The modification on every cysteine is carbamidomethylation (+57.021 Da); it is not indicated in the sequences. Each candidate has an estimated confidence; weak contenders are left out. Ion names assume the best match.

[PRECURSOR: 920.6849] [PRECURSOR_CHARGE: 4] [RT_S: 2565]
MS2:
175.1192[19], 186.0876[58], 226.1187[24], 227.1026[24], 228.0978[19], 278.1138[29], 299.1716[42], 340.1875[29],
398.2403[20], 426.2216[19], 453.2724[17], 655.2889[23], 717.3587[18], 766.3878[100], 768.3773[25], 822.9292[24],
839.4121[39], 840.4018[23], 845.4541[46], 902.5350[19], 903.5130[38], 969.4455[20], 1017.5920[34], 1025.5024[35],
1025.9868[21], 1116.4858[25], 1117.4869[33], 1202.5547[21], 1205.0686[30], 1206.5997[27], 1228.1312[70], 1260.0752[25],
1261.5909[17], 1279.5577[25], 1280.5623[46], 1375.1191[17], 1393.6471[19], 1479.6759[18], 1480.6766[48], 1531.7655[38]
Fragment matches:
y1: 175.1192
y3: 426.2216
y5: 655.2889
y6: 768.3773
y7: 839.4121
y9: 1025.5024
y22++: 1202.5547
y23++: 1260.0752
y25++: 1375.1191
b2: 278.1138
y27-NH3++: 1479.6759
internal ALN: 299.1716
internal PEI: 340.1875
internal VALN: 398.2403
internal PEII: 453.2724
Proposed peptides:
  YNSPEIIITEN[Deamidated]GYGEDLGDKDTDLSVALNDHNR with an M+1 precursor	fairly high, 85%
  something unlisted	very low, 15%
Modified residues: deamidation on N11
Chemical formula: C156H240N42O61
Matched intensity: 31%
Observed mass: 3678.710 Da (M+1 peak)

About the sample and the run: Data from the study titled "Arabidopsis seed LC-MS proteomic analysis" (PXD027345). Sample from Arabidopsis thaliana. Sample conditions: strain: Columbia-0; material: germinating seeds; genotype: wild type; extract: total protein, chloroform/methanol precipitation, tryptic digest. Digestion enzyme: trypsin. Peptides were fragmented with HCD and the spectra were recorded on Q Exactive HF.